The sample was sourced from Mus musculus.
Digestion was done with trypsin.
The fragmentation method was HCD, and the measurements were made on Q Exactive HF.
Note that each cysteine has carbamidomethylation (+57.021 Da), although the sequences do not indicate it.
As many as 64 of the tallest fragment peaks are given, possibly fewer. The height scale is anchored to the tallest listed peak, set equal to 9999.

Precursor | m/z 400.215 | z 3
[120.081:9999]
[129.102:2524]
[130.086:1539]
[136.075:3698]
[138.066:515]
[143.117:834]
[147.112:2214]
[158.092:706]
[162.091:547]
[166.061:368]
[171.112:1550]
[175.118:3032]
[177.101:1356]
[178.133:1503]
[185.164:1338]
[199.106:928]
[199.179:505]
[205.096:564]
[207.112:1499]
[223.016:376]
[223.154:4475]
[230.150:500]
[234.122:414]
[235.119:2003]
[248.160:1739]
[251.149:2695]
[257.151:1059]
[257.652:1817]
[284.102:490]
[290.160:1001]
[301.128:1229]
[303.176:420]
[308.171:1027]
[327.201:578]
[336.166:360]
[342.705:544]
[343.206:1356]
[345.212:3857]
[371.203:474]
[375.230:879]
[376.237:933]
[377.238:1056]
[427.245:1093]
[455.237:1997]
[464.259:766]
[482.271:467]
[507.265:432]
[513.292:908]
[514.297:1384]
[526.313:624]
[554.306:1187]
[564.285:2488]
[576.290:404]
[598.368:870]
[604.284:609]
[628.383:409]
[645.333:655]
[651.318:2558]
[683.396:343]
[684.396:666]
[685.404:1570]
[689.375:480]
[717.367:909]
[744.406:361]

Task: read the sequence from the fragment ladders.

Precursor (3+) at m/z 400.215: neutral mass 1197.623 Da.

Stepping through the y ions from the C-terminus, beginning from water plus a proton (19.018):
y1 147.112: +128.094 = K
y2 248.160: +101.048 = T
y3 345.212: +97.052 = P
y4 482.271: +137.059 = H
y5 645.333: +163.062 = Y
y6 744.406: +99.073 = V
Interval from the last y ion to the full peptide (MH+): 454.22 = a stretch that the mass alone does not identify

Starting from a proton (1.007), the b series reads from the N-terminus:
b2 251.149: +250.142 = perhaps H + L/I (order unknown)
b3 308.171: +57.022 = G
b4 455.237: +147.066 = F
b5 554.306: +99.069 = V
b6 717.367: +163.061 = Y

Partial sequence: {250.142}GFVYHPTK.

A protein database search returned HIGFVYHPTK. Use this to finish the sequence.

HI weighs 250.143, for the gap of 250.142.
Its calculated mass is 1197.629 Da, and the precursor gives 1197.623.

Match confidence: 99%
Matched peaks: 147.112 is y1, 248.160 is y2, 345.212 is y3, 482.271 is y4, 645.333 is y5, 744.406 is y6, 251.149 is b2, 308.171 is b3, 455.237 is b4, 554.306 is b5, 717.367 is b6, 129.102 is y1-H2O, 130.086 is y1-NH3, 230.150 is y2-H2O, 327.201 is y3-H2O, 464.259 is y4-H2O, 290.160 is b3-H2O, 223.154 is a2, 427.245 is a4, 526.313 is a5, 689.375 is a6, 143.117 is IG-CO internal, 171.112 is IG internal, 177.101 is GF-CO internal, 199.106 is PT internal, 205.096 is GF internal, 235.119 is HP internal, 301.128 is YH internal, 336.166 is HPT internal, 120.081 is imm F, 136.075 is imm Y